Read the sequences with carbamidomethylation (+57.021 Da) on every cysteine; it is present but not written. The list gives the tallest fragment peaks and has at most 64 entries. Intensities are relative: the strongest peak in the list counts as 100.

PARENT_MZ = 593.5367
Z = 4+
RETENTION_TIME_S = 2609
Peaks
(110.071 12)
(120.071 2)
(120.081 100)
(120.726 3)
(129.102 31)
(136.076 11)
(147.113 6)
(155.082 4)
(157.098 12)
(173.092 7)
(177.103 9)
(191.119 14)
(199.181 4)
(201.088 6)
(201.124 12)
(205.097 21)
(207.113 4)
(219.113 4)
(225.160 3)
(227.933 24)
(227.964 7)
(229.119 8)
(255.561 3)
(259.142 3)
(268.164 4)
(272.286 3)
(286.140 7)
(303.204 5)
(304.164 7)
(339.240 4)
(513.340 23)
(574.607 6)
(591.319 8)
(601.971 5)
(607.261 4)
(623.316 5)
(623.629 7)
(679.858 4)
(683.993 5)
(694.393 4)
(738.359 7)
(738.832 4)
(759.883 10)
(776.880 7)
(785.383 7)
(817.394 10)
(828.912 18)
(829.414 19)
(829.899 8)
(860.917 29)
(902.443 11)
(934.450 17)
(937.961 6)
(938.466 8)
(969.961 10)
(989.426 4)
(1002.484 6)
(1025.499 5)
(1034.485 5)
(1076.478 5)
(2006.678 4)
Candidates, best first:
1) FGVEAFSDCLRYEM[Oxidation]HPLGVK, probability 99%
Mods: oxidation on M14
Molecular formula: C106H159N27O31S2
Calculated monoisotopic mass: 2370.1137 Da
Mass error: +1.7 ppm
Explained intensity: 77%
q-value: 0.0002
Measured neutral mass: 2370.118 Da
Stretches of unproven order: F1-G2, R11-H15, P16-L17, G18-V19
Assigned peaks: 110.071 [H immonium] | 120.081 [F immonium] | 129.102 [y(1)-H2O] | 136.076 [Y immonium] | 147.113 [y(1)] | 157.098 [internal GV] | 173.092 [internal EA-CO] | 177.103 [a(2)] | 191.119 [internal AF-CO] | 201.088 [internal EA] | 201.124 [internal VE-CO] | 205.097 [b(2)] | 219.113 [internal AF] | 229.119 [internal VE] | 268.164 [internal PLG] | 286.140 [internal GVE] | 303.204 [y(3)] | 304.164 [b(3)] | 513.340 [y(5)] | 623.316 [y(10)²⁺] | 679.858 [y(11)²⁺] | 738.359 [b(7)] | 759.883 [y(12)²⁺] | 817.394 [y(13)²⁺] | 828.912 [y(14)-CH4SO²⁺] | 829.414 [y(14)-CH4SO²⁺ iso1] | 860.917 [y(14)²⁺] | 902.443 [y(15)-CH4SO²⁺] | 934.450 [y(15)²⁺] | 937.961 [y(16)-CH4SO²⁺] | 938.466 [y(16)-CH4SO²⁺ iso1] | 969.961 [y(16)²⁺] | 1002.484 [y(17)-CH4SO²⁺] | 1025.499 [y(17)-H2O²⁺] | 1034.485 [y(17)²⁺]

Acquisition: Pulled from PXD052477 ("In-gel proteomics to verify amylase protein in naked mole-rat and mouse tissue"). Species listed for the study: Mus musculus and Heterocephalus glaber. The sample: extract: in-gel tryptic digest. The digesting enzyme was trypsin. MS/MS on Orbitrap Exploris 480, fragmentation by HCD.